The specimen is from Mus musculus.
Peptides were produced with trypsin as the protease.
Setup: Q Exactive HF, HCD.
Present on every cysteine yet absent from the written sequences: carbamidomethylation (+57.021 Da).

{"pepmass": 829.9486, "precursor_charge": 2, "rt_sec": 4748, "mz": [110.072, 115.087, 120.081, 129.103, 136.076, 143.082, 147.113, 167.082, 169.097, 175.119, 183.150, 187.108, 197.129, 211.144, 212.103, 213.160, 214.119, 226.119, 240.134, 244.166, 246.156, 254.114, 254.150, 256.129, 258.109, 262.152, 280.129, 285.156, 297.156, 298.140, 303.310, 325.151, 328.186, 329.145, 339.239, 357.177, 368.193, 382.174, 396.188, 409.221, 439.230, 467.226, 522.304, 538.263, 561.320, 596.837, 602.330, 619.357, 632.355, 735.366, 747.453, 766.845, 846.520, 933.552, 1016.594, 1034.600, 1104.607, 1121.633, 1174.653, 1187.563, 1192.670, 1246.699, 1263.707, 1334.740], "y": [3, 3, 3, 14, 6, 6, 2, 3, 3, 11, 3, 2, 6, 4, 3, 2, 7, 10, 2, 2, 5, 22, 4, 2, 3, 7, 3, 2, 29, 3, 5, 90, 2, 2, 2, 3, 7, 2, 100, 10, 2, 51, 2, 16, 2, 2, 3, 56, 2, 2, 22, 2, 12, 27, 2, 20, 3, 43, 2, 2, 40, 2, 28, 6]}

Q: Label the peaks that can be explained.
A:
175.119	y1 +R
262.152	y2 +S
409.221	y3 +F
522.304	y4 +I
619.357	y5 +P
747.453	y6 +K
846.520	y7 +V
933.552	y8 +S
1034.600	y9 +T
1121.633	y10 +S
561.320	y10^2
1192.670	y11 +A
596.837	y11^2
1263.707	y12 +A
632.355	y12^2
1334.740	y13 +A
254.114	b3 +(pyro)-QAA
325.151	b4 +A
396.188	b5 +A
467.226	b6 +A
538.263	b7 +A
602.330	y5-NH3
1016.594	y9-H2O
1104.607	y10-NH3
1174.653	y11-H2O
226.119	a3
297.156	a4
368.193	a5
439.230	a6
115.087	internal AA-CO
143.082	internal AA
169.097	internal SV-H2O
183.150	internal PI-CO
187.108	internal SV
211.144	internal PI
214.119	internal AAA
285.156	internal AAAA
339.239	internal KPI
120.081	imm F

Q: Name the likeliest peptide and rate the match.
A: (pyro)-QAAAAAASTSVKPIFSR, 0.99